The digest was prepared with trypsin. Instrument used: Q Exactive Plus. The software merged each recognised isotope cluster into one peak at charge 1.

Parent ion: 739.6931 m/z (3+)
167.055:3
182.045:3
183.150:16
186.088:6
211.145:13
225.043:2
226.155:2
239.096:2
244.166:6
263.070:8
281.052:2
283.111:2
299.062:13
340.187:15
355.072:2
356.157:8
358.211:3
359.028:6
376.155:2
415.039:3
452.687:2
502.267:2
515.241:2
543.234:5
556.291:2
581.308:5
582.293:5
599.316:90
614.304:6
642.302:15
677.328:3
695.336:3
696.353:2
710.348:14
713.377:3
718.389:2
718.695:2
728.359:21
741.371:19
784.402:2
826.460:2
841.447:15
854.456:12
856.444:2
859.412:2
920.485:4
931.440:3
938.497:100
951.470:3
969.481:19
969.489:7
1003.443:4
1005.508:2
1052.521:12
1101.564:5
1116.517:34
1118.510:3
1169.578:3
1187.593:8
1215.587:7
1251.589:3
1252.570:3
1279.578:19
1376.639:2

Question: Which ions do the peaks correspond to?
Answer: [(244.17, "y2 +PK"), (358.21, "y3 +N"), (502.27, "y5 +GS"), (599.32, "y6 +P"), (728.36, "y7 +E"), (841.45, "y8 +L"), (938.50, "y9 +P"), (1101.56, "y10 +Y"), (186.09, "b2 +GQ"), (543.23, "b5 +YGH"), (642.30, "b6 +V"), (741.37, "b7 +V"), (854.46, "b8 +I"), (969.48, "b9 +D"), (1116.52, "b10 +M(+15.99)"), (1279.58, "b11 +Y"), (1376.64, "b12 +P"), (226.16, "y2-H2O"), (581.31, "y6-H2O"), (582.29, "y6-NH3"), (710.35, "y7-H2O"), (920.49, "y9-H2O"), (951.47, "b9-H2O"), (1052.52, "b10-CH4SO"), (1215.59, "b11-CH4SO"), (515.24, "a5"), (614.30, "a6"), (713.38, "a7"), (826.46, "a8"), (1251.59, "a11"), (183.15, "PL-CO internal"), (211.15, "PL internal"), (263.07, "DM(+15.99) internal"), (340.19, "PLE internal"), (356.16, "PGSN internal"), (376.16, "IDM(+15.99) internal")]

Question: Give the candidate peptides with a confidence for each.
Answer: GQYGHVVIDM(+15.99)YPLEPGSNPK - 0.99

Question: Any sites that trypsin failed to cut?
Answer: The peptide contains none.

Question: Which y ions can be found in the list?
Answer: y2, y3, y5, y6, y7, y8, y9 and y10.

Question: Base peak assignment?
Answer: m/z 938.497 is labelled y9, which refers to the last 9 residues (PLEPGSNPK), charge 1+.

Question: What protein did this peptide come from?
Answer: Elongation factor G (fusA, A0AB37VBH5), residues 513 to 532; number of other genes with the same peptide: 3.